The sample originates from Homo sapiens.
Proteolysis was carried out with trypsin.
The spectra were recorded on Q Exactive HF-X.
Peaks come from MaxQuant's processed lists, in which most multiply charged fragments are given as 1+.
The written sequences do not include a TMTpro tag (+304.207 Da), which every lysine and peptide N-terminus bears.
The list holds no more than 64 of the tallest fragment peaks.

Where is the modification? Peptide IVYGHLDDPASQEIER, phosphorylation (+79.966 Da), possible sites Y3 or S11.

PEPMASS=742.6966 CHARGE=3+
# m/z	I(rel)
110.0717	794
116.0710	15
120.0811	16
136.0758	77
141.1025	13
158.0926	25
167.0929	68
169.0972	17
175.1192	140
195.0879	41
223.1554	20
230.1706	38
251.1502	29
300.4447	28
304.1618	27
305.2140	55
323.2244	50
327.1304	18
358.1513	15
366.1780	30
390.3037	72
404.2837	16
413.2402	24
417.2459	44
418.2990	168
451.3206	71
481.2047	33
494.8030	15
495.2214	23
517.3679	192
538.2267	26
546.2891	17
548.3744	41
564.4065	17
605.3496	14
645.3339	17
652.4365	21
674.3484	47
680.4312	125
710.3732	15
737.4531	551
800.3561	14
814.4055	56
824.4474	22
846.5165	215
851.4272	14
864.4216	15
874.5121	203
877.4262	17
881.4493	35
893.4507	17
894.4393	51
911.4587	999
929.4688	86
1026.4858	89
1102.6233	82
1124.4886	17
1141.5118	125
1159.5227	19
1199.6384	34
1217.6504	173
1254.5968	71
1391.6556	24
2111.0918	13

S11, not Y3, is consistent with b4 at 737.4531, b5 at 874.5121 and b8 at 1217.6504. The site turns out to be S11: IVYGHLDDPAS(+79.97)QEIER.

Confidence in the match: very high
Fragment ions:
175.1192: y1
304.1618: y2
417.2459: y3
546.2891: y4
674.3484: y5
418.2990: b1
517.3679: b2
680.4312: b3
737.4531: b4
874.5121: b5
1102.6233: b7
1217.6504: b8
1026.4858: b15^2
158.0926: y1-NH3
814.4055: y7-H3PO4
911.4587: y8-H3PO4
1141.5118: y10-H3PO4
1254.5968: y11-H3PO4
1391.6556: y12-H3PO4
1199.6384: b8-H2O
390.3037: a1
652.4365: a3
846.5165: a5
141.1025: PA-CO internal
167.0929: GH-CO internal
169.0972: PA internal
195.0879: GH internal
223.1554: HL-CO internal
251.1502: HL internal
358.1513: YGH internal
366.1780: HLD internal
481.2047: HLDD internal
110.0717: imm H
136.0758: imm Y
305.2140: whole tag